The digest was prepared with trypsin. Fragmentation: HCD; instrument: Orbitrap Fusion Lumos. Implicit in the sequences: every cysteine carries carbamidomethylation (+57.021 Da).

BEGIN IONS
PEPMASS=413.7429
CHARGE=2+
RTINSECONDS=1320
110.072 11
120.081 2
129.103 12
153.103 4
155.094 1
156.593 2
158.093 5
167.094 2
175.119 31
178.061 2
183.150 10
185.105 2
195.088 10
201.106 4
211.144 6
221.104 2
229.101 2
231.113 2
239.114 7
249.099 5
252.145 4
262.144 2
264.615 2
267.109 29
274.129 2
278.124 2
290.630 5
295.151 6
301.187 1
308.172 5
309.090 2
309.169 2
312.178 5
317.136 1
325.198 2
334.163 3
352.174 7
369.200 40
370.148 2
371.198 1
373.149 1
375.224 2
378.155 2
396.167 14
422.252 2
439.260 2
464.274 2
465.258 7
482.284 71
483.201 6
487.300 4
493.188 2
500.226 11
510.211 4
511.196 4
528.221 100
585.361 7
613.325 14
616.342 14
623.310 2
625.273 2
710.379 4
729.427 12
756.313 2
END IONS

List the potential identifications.
PLEQIAR (probable)

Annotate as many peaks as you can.
158.093 y1-17, 175.119 y1, 183.150 a2, 211.144 b2, 487.300 y4, 616.342 y5, 729.427 y6

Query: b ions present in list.
b2.

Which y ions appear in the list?
y1, y4, y5 and y6.

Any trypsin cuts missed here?
The peptide contains none.